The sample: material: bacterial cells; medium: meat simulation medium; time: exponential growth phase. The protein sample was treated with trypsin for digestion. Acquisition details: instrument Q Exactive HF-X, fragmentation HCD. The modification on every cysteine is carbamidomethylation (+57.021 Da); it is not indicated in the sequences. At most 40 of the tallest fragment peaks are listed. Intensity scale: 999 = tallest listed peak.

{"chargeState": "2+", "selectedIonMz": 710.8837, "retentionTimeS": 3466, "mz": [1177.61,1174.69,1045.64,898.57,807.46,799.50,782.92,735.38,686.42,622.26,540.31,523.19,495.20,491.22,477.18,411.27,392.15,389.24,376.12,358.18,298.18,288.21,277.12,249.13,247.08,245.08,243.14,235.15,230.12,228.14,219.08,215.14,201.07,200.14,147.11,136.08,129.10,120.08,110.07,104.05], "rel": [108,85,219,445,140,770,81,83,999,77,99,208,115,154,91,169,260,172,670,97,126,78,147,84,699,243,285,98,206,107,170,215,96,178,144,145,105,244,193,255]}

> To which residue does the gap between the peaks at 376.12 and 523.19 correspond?
The spacing comes out at 147.07. That corresponds to phenylalanine (F), residue mass 147.07.

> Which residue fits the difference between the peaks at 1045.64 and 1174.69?
The gap is 129.05, which matches glutamate (E), residue mass 129.04.

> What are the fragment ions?
| m/z | ion |
|---|---|
| 686.42 | y6 |
| 799.50 | y7 |
| 247.08 | b2 |
| 376.12 | b3 |
| 898.57 | y8 |
| 243.14 | internal IE |
| 392.15 | internal DEF |
| 104.05 | imm M |
| 120.08 | imm F |
| 245.08 | internal DE |
| 1045.64 | y9 |
| 215.14 | internal IE-CO |
| 523.19 | b4 |
| 389.24 | y3 |
| 219.08 | a2 |
| 411.27 | internal VLPT |
| 491.22 | internal DEFV |
| 277.12 | internal EF |
| 147.11 | y1 |
| 298.18 | internal PTV |
| 495.20 | a4 |
| 129.10 | y1-H2O |
| 540.31 | internal PTVIE |
| 1174.69 | y10 |
| 249.13 | internal EF-CO |
| 622.26 | b5 |

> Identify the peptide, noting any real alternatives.
MDEFVLPTVIEK (prob. 0.99)

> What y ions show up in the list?
y1, y3, y6, y7, y8, y9 and y10.

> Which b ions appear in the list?
b2, b3, b4 and b5.